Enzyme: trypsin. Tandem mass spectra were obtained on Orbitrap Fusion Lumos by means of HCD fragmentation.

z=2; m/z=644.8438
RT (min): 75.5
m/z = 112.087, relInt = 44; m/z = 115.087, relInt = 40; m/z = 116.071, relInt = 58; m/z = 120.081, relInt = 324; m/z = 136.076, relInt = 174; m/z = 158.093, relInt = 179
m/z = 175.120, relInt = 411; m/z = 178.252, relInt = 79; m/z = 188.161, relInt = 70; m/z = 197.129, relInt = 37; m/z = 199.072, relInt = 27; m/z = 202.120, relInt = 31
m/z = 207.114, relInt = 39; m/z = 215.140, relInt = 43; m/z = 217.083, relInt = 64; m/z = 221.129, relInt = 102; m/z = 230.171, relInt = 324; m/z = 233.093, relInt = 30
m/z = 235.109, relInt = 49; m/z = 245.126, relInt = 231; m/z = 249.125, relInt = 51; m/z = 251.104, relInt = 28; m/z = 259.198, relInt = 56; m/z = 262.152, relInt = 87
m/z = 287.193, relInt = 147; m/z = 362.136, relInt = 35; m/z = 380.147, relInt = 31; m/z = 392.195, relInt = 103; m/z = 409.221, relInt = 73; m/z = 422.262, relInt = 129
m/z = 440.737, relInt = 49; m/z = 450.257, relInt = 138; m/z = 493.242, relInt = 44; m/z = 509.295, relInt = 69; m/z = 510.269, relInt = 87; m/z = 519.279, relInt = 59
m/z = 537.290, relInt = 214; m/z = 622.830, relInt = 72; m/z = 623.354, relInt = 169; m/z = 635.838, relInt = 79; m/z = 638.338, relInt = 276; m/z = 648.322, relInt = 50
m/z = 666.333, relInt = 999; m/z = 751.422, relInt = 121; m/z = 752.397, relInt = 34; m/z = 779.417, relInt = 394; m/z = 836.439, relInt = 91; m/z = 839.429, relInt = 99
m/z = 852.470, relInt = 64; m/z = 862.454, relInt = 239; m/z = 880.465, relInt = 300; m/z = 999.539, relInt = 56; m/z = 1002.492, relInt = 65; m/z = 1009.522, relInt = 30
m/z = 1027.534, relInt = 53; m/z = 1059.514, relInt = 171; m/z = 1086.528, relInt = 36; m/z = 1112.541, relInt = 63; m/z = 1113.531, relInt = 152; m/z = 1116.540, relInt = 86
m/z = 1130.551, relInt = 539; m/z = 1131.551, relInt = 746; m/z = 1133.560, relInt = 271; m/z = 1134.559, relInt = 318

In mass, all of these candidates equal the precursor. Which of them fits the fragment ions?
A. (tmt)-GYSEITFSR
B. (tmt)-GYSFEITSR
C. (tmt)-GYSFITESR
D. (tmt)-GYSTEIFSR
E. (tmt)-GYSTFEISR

Pick A, (tmt)-GYSEITFSR.

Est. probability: 0.99
Matched peaks: 112.087 (R-NH3 immonium), 120.081 (F immonium), 136.076 (Y immonium), 158.093 (y1-NH3), 175.120 (y1), 197.129 (internal IT-H2O), 199.072 (internal SE-H2O), 207.114 (internal FS-CO), 215.140 (internal IT), 217.083 (internal SE), 221.129 (internal TF-CO), 230.171 (tag ion), 233.093 (internal YS-H2O), 235.109 (internal FS), 245.126 (y2-NH3), 249.125 (internal TF), 251.104 (internal YS), 259.198 (a1), 262.152 (y2), 287.193 (b1), 362.136 (internal YSE-H2O), 380.147 (internal YSE), 392.195 (y3-NH3), 409.221 (y3), 422.262 (a2), 450.257 (b2), 493.242 (y4-NH3), 509.295 (a3), 510.269 (y4), 519.279 (b3-H2O), 537.290 (b3), 623.354 (y5), 635.838 (parent-H2O^2+), 638.338 (a4), 648.322 (b4-H2O), 666.333 (b4), 751.422 (a5), 752.397 (y6), 779.417 (b5), 839.429 (y7), 852.470 (a6), 862.454 (b6-H2O), 880.465 (b6), 999.539 (a7), 1002.492 (y8), 1009.522 (b7-H2O), 1027.534 (b7)